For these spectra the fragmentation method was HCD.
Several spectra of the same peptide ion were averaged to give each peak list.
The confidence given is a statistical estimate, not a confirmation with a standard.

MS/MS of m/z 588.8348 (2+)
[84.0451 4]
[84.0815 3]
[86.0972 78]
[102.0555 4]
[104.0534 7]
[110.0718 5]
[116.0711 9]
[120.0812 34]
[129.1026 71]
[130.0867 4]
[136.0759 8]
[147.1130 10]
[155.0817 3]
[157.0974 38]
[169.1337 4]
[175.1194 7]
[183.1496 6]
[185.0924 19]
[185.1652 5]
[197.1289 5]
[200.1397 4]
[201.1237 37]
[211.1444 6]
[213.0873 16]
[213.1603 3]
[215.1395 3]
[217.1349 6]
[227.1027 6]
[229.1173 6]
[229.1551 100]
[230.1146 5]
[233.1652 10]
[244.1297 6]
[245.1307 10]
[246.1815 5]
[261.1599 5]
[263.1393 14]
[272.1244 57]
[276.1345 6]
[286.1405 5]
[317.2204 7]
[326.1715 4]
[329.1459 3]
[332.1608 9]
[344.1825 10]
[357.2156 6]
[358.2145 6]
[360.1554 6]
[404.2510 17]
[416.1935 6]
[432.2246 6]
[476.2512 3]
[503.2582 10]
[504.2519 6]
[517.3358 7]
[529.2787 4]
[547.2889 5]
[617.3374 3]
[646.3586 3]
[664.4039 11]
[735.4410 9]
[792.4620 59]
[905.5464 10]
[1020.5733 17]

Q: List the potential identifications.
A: GVDIGAFISAVK, probability 99%

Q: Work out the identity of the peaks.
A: 147.1130 = y1, 246.1815 = y2, 317.2204 = y3, 404.2510 = y4, 517.3358 = y5, 664.4039 = y6, 735.4410 = y7, 792.4620 = y8, 905.5464 = y9, 1020.5733 = y10, 157.0974 = b2, 272.1244 = b3, 130.0867 = y1-NH3, 229.1551 = y2-NH3, 129.1026 = a2, 244.1297 = a3, 201.1237 = int(IS), 229.1173 = int(DI), 233.1652 = int(FI-CO), 261.1599 = int(FI), 276.1345 = int(GAF), 286.1405 = int(DIG), 84.0815 = immonium K-NH3, 86.0972 = immonium L/I, 120.0812 = immonium F

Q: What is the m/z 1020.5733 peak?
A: That's y10 at m/z 1020.5733, in other words the last 10 residues (DIGAFISAVK), charge 1+.